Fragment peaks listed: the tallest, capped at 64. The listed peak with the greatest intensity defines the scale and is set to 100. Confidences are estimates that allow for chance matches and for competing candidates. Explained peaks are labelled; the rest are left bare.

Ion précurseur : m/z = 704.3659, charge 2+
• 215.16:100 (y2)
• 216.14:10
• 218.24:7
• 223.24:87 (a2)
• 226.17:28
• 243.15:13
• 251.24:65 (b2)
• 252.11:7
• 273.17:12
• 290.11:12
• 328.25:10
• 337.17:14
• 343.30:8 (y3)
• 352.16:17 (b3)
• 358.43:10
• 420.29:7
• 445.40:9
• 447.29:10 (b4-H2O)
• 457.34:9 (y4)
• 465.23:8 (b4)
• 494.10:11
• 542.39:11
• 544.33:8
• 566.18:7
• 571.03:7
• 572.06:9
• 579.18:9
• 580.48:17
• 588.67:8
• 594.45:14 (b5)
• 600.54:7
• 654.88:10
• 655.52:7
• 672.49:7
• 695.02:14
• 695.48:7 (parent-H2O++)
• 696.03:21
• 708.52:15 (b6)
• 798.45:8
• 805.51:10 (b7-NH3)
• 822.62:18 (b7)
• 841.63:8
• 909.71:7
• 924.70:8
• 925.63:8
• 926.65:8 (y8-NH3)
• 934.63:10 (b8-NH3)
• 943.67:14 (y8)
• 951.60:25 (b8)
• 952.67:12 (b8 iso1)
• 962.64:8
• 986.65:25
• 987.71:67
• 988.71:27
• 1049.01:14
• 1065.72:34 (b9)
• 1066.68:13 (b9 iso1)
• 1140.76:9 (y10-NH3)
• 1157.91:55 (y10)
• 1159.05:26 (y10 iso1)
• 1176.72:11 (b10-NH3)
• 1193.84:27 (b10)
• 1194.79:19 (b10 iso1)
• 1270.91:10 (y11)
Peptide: HITLENNENKPV [0.99]
Chemical formula: C60H98N18O21; Theoretical neutral mass: 1406.7154 Da; Intensity explained: 58%; Cleavages seen: 10 of 11; Peptide ends: one end was not made by the enzyme

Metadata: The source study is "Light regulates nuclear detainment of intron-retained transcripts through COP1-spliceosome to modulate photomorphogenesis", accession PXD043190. Source species: Arabidopsis thaliana. Sample conditions: genotype: DCS4 overexpression (Flag tag); treatment: immunoprecipitation bait DCS4 (Flag tag). The proteins were cleaved with trypsin. The measurements used Orbitrap Fusion as the mass spectrometer and HCD for fragmentation. Fragments were measured at unit resolution, so match them within 0.5 m/z.